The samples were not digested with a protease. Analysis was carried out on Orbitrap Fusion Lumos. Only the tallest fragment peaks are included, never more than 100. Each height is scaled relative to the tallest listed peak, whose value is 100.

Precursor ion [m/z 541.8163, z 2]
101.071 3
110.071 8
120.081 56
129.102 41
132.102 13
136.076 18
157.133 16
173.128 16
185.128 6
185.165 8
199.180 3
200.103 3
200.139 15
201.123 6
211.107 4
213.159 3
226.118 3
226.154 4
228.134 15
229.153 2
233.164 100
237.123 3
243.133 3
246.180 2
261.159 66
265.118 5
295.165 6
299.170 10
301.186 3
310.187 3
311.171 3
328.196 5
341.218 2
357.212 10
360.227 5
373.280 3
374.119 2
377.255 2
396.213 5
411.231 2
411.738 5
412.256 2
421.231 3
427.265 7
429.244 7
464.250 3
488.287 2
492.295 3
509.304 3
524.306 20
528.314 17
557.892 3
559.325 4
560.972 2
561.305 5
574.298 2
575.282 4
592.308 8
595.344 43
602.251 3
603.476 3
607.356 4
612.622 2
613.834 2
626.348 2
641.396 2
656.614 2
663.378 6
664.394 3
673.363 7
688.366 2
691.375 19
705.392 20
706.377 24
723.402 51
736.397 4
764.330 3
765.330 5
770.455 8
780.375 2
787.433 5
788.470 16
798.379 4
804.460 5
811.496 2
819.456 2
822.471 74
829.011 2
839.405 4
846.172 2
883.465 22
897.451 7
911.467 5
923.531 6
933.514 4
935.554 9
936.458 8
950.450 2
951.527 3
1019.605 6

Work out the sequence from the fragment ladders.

In neutral form, the 2+ precursor at m/z 541.8163 has a mass of 1081.618 Da.

In the y series, reading runs from the C-terminus and begins at water plus a proton (19.018):
y1 132.102: +113.084 = L/I
y2 295.165: +163.063 = Y
y3 396.213: +101.048 = T
y4 524.306: +128.093 = K
y5 595.344: +71.038 = A
y6 723.402: +128.058 = Q
y7 822.471: +99.069 = V
y8 935.554: +113.083 = L/I
What remains between the final y ion and the whole peptide (MH+)? 147.07 = F

b ions: N-terminus first, starting mass one proton (1.007):
b2 261.159: +260.152 = a gap that fits F + L/I (order open)
b3 360.227: +99.068 = V
b4 488.287: +128.060 = Q
b5 559.325: +71.038 = A
b7 788.470: +229.145 = a gap that fits K + T (order open)
b8 951.527: +163.057 = Y
What is left from the last b ion to MH+ less water: 113.09 = L/I

This spectrum was matched to FLVQAKTYL, which has a computed mass of 1081.617 Da. Note that the steps do not separate L from I.

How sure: almost certain, 99%
Labelled peaks: Q immonium (101.071) | F immonium (120.081) | y1 (132.102) | Y immonium (136.076) | internal-LV-CO (185.165) | internal-QA (200.103) | internal-AK (200.139) | internal-LV (213.159) | internal-VQ (228.134) | a2 (233.164) | internal-TY-CO (237.123) | b2 (261.159) | internal-TY (265.118) | y2 (295.165) | internal-VQA (299.170) | internal-AKT (301.186) | internal-QAK (328.196) | internal-LVQ (341.218) | b3 (360.227) | y3 (396.213) | y7 2+ (411.738) | internal-LVQA (412.256) | internal-VQAK (427.265) | internal-QAKT (429.244) | internal-AKTY (464.250) | b4 (488.287) | y4 (524.306) | b5 (559.325) | y5 (595.344) | y6-H2O (705.392) | y6-NH3 (706.377) | y6 (723.402) | b7-H2O (770.455) | b7 (788.470) | y7-H2O (804.460) | y7 (822.471) | a8 (923.531) | b8-H2O (933.514) | y8 (935.554) | b8 (951.527)